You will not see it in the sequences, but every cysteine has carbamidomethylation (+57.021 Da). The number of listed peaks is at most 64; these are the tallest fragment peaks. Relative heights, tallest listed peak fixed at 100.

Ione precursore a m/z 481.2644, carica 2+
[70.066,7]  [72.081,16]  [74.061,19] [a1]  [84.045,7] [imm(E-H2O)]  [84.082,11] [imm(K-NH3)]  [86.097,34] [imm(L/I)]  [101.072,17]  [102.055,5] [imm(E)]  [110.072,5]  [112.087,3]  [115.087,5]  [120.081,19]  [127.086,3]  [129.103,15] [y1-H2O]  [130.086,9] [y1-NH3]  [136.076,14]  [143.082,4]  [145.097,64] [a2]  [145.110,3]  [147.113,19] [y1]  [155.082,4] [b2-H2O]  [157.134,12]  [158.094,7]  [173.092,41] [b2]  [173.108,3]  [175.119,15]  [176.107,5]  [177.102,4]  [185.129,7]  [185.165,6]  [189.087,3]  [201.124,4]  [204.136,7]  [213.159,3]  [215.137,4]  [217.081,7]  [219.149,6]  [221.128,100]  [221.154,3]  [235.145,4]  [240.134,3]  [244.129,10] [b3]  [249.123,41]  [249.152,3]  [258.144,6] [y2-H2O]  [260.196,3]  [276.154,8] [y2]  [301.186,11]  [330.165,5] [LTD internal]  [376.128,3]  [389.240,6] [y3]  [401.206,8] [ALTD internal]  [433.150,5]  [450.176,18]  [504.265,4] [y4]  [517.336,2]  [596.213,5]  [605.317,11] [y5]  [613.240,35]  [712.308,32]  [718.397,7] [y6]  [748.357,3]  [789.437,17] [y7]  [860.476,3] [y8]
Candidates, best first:
  TAALTDIEK (confident)
Formula: C41H72N10O16
Monoisotopic mass: 960.5128 Da
Explained intensity: 41%
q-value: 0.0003
Protein match: Uncharacterized protein C48B4.6 (C48B4.6, P34360)
Position in protein: 4-12

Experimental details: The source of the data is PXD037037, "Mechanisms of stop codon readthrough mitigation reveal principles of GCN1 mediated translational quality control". Organisms in this study: Caenorhabditis elegans and Homo sapiens. The proteins underwent trypsin digestion. The peptide ions were fragmented by HCD; the mass spectrometer was Q Exactive HF.